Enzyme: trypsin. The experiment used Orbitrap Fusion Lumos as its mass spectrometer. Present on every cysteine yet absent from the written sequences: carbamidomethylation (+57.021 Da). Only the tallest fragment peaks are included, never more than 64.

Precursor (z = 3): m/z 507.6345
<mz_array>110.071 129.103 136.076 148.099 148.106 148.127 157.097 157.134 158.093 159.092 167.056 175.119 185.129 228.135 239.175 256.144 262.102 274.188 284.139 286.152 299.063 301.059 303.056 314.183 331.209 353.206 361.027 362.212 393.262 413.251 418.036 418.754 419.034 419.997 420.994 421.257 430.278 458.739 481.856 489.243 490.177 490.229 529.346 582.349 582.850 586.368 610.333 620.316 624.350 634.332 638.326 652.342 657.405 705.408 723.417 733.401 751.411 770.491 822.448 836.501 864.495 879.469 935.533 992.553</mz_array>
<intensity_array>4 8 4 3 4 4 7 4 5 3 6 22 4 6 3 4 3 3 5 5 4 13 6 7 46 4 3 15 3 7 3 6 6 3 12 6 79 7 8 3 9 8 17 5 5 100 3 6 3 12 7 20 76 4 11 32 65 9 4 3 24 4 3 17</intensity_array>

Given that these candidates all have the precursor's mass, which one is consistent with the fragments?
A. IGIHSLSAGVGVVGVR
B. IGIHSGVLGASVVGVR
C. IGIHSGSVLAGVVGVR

IGIHSGSVLAGVVGVR, labeled C. Tally of matched b and y ions: 10 for A, 8 for B and 14 for C.

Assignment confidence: high
Peak labels: 110.071 imm(H); 129.103 internal GV-CO; 157.097 internal GV; 157.134 internal LA-CO; 158.093 y1-NH3; 175.119 y1; 185.129 internal LA; 228.135 internal AGV; 274.188 y2; 314.183 y3-NH3; 331.209 y3; 393.262 a4; 413.251 y4-NH3; 421.257 b4; 430.278 y4; 529.346 y5; 586.368 y6; 624.350 a7; 634.332 b7-H2O; 652.342 b7; 657.405 y7; 723.417 a8; 733.401 b8-H2O; 751.411 b8; 770.491 y8; 836.501 a9; 864.495 b9; 935.533 b10; 992.553 b11